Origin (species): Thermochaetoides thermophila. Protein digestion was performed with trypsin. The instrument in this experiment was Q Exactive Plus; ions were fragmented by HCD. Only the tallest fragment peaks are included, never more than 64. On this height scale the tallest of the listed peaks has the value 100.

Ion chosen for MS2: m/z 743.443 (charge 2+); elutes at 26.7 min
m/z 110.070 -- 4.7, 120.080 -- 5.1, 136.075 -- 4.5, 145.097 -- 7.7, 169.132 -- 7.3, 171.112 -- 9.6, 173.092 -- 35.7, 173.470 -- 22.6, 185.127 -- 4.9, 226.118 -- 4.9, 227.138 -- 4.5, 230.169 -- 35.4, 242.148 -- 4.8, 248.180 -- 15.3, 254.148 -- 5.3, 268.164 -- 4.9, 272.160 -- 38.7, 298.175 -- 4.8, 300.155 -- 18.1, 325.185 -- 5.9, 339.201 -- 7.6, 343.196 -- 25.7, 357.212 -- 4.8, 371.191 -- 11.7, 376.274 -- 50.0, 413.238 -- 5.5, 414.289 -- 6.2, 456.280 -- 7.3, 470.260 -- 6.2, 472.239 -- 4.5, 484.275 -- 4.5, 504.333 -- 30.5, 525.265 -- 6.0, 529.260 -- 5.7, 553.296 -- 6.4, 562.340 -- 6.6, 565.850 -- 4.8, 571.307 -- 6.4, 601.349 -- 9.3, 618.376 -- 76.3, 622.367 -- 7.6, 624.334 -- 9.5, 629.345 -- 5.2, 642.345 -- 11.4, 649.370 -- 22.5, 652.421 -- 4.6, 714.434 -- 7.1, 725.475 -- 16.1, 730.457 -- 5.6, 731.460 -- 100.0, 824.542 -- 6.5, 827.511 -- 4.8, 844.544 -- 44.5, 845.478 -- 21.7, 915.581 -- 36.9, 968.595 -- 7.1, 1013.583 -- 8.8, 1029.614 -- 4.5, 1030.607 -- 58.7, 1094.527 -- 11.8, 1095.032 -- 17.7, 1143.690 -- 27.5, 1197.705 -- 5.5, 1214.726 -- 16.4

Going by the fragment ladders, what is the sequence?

The neutral mass calculated from the precursor m/z 743.443 and charge 2+ is 1484.871 Da.

Reading from the C-terminal end, the y series starts at water plus a proton (19.018):
y1 376.274: +357.256 = K(+229.16)
y2 504.333: +128.059 = Q
y3 618.376: +114.043 = N
y4 731.460: +113.084 = L/I
y5 844.544: +113.084 = L/I
y6 915.581: +71.037 = A
y7 1030.607: +115.026 = D
y8 1143.690: +113.083 = L/I
y9 1214.726: +71.036 = A
From the final y ion to the whole peptide (MH+): 271.15 = a stretch that the mass alone does not identify

Reading from the N-terminal end, the b series starts at a proton (1.007):
b2 173.092: +172.085 = a mass that would fit A + T
b3 272.160: +99.068 = V
b4 343.196: +71.036 = A
b5 456.280: +113.084 = L/I
b6 571.307: +115.027 = D
b7 642.345: +71.038 = A

Combined: [172.085 Da]VALDALLNQK[TMT6plex]. These steps give only the mass of each gap. I and L are not distinguished.

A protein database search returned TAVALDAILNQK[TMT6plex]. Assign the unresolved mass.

Gap 172.085 -> TA (172.085)
The whole peptide comes to 1484.877 Da, against 1484.871 measured.

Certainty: high
Explained peaks: 145.10 [a2]; 171.11 [internal AV]; 173.09 [b2]; 185.13 [internal AL]; 230.17 [whole tag]; 242.15 [internal AVA]; 254.15 [b3-H2O]; 272.16 [b3]; 300.16 [internal ALD]; 325.19 [b4-H2O]; 343.20 [b4]; 371.19 [internal ALDA]; 376.27 [y1]; 413.24 [internal LDAI]; 456.28 [b5]; 504.33 [y2]; 553.30 [b6-H2O]; 571.31 [b6]; 601.35 [y3-NH3]; 618.38 [y3]; 624.33 [b7-H2O]; 642.35 [b7]; 714.43 [y4-NH3]; 731.46 [y4]; 827.51 [y5-NH3]; 844.54 [y5]; 915.58 [y6]; 1013.58 [y7-NH3]; 1030.61 [y7]; 1143.69 [y8]; 1197.71 [y9-NH3]; 1214.73 [y9]